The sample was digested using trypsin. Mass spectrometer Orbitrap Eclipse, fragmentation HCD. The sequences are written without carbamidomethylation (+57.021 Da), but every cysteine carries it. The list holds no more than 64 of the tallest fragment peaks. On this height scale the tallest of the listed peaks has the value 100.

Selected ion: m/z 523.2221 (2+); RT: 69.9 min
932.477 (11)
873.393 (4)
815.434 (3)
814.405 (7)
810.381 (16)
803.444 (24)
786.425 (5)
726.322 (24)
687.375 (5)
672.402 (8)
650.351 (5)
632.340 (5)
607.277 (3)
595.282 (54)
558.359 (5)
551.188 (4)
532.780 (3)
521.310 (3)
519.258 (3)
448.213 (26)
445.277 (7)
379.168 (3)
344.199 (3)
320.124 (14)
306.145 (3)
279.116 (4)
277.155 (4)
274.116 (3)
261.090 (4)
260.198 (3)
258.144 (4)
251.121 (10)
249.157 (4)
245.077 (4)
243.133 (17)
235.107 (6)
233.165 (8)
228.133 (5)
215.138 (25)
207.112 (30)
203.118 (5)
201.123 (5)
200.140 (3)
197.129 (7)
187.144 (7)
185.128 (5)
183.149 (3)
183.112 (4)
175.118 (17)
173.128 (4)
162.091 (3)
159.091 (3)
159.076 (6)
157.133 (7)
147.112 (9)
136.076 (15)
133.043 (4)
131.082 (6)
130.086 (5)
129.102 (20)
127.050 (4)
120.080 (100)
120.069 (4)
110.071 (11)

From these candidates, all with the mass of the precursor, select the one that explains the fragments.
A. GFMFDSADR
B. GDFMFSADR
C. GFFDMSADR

Answer: B

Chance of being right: 99%
Peak assignments: 175.118 [y1]; 448.213 [y4]; 595.282 [y5]; 726.322 [y6]; 873.393 [y7]; 320.124 [b3]; 306.145 [int(FSA)]; 120.080 [Imm-F]